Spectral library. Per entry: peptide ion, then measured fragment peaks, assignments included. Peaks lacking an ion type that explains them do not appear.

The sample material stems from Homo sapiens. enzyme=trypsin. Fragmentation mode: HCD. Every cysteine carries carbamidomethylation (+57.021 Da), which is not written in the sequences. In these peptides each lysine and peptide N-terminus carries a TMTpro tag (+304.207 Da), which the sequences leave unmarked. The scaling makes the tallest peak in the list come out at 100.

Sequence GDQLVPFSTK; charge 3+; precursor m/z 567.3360
120.081  22 imm(F)
305.215  36 cleaved tag
451.321  78 y1
477.264  29 b2
552.368  17 y2
577.326  11 a3
605.321  100 b3
639.399  55 y3
690.411  26 a4
718.406  84 b4
786.469  19 y4
817.474  20 b5
883.522  32 y5
P(correct): 99%

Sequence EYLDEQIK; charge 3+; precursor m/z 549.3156
136.075  11 imm(Y)
217.082  8 internal-DE-CO
229.118  5 internal-LD
245.076  17 internal-DE
305.216  12 cleaved tag
406.265  3 a1
434.258  38 b1
451.321  100 y1
564.405  43 y2
569.327  9 a2
597.321  62 b2
675.436  6 y3-NH3
682.409  4 a3
692.464  4 y3
710.405  27 b3
825.431  51 b4
926.474  3 a5
954.472  12 b5
1082.526  5 b6
P(correct): 99%